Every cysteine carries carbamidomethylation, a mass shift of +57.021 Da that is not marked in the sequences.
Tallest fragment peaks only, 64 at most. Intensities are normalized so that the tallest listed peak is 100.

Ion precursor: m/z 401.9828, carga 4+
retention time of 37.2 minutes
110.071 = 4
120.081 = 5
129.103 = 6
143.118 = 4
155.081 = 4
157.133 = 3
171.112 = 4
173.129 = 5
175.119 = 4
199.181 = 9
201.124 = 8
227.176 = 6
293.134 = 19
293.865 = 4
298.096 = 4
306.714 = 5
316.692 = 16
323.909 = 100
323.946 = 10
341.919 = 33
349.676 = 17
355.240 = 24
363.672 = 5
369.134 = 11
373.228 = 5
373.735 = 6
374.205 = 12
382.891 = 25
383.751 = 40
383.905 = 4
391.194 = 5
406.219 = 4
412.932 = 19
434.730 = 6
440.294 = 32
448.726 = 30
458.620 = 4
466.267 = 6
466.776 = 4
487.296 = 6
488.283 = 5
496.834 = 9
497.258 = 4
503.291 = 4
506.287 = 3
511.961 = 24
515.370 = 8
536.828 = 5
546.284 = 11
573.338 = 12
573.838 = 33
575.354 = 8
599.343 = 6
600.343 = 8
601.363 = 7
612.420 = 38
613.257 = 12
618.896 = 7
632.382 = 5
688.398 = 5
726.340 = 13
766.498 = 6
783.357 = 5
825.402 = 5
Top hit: ACHPFLLGPPLVRK
Estimated probability: 0.99
Alternatives: none
Modified residues: only the fixed ones; Chemical formula: C75H121N21O16S; Theoretical neutral mass: 1603.9021 Da; Matched intensity: 41%; Bonds covered: 9 of 13; Observed mass: 1603.902 Da; Stretches of unproven order: P4-F5, L11-K14
Labelled peaks: 110.071 is imm H; 120.081 is imm F; 129.103 is y1-H2O; 293.865 is y8(3+); 306.714 is y5(2+); 355.240 is y6(2+); 363.672 is b6(2+); 369.134 is b3; 383.751 is y7(2+); 412.932 is y11(3+); 440.294 is y8(2+); 448.726 is b8(2+); 458.620 is y12(3+); 496.834 is y9(2+); 497.258 is b9(2+); 511.961 is y13(3+); 515.370 is y4; 612.420 is y5; 613.257 is b5; 618.896 is y11(2+); 726.340 is b6; 766.498 is y7

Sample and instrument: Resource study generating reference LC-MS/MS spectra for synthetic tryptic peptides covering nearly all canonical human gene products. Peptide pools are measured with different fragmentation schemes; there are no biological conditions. Sample details: run type: standard. Fragmentation: HCD. Material: synthetic peptides.